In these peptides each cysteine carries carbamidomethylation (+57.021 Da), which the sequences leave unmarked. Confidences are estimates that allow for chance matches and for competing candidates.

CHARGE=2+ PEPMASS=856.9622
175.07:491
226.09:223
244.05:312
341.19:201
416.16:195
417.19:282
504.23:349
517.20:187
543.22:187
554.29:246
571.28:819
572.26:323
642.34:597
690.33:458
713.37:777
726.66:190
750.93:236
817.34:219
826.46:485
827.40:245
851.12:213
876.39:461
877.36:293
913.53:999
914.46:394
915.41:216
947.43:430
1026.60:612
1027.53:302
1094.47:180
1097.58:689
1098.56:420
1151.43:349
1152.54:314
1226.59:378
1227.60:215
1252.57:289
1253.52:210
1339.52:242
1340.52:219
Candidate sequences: {"VTASQEALSLAAPALDR": 0.99}
Elemental formula: C73H125N21O26
Calculated mass: 1711.9105 Da
Share of listed intensity explained: 59%
Bond coverage: 9 of 16
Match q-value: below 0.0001
Protein match: Uncharacterized protein (Tery_4120, Q10X96)
Location: 80-96
Organism: Trichodesmium erythraeum
Residues whose order the peaks leave open: V1-Q5, P13-D16
Peak identities: 175.07: y1, 244.05: a3, 341.19: b4-H2O, 554.29: y5-NH3, 571.28: y5, 572.26: y5+i, 642.34: y6, 713.37: y7, 826.46: y8, 827.40: y8+i, 913.53: y9, 914.46: y9+i, 1026.60: y10, 1027.53: y10+i, 1097.58: y11, 1098.56: y11+i, 1226.59: y12, 1227.60: y12+i

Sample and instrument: Organism: Trichodesmium erythraeum IMS101. Sample details: strain: IMS101. Proteins were proteolysed with trypsin. Analysis was carried out on Orbitrap Fusion. Expect fragment mass errors of up to 0.5 m/z.